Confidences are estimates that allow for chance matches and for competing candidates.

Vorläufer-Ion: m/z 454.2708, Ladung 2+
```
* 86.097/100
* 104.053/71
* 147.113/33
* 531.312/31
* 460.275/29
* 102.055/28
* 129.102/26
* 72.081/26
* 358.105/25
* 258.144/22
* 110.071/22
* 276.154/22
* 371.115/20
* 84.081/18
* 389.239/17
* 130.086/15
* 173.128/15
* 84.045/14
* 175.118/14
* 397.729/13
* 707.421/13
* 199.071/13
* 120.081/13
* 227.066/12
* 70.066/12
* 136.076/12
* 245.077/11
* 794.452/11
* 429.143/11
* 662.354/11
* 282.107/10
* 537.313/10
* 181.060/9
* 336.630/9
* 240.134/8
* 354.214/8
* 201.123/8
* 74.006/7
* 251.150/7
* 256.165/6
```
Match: LSGLSFKR (firm, 99%)
Elemental formula: C41H70N12O11
Precursor mass error: -1.8 ppm
Backbone bonds with an ion: 5 of 7
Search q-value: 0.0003
Protein: MARCKS-related protein (MARCKSL1, P49006)
Protein's organism: Homo sapiens
Order taken from the database: S5-K7
Explained peaks:
```
* 86.097/100 imm. L/I
* 104.053/71 ?
* 147.113/33 ?
* 531.312/31 ?
* 460.275/29 ?
* 102.055/28 ?
* 129.102/26 ?
* 72.081/26 ?
* 358.105/25 ?
* 258.144/22 b3
* 110.071/22 ?
* 276.154/22 ?
* 371.115/20 ?
* 84.081/18 imm. K-NH3
* 389.239/17 ?
* 130.086/15 ?
* 173.128/15 a2
* 84.045/14 ?
* 175.118/14 y1
* 397.729/13 y7++
* 707.421/13 y6
* 199.071/13 ?
* 120.081/13 imm. F
* 227.066/12 ?
* 70.066/12 ?
* 136.076/12 ?
* 245.077/11 ?
* 794.452/11 y7
* 429.143/11 ?
* 662.354/11 ?
* 282.107/10 ?
* 537.313/10 y4
* 181.060/9 ?
* 336.630/9 ?
* 240.134/8 b3-H2O
* 354.214/8 y6++
* 201.123/8 b2
* 74.006/7 ?
* 251.150/7 ?
* 256.165/6 ?
```

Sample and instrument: The sample comes from Homo sapiens. Experimental condition: strain: HEK293; material: cell lysate; extract: GFP-Trap affinity pull-down. Digestion of the proteins employed trypsin. Measured on Q Exactive HF-X (HCD).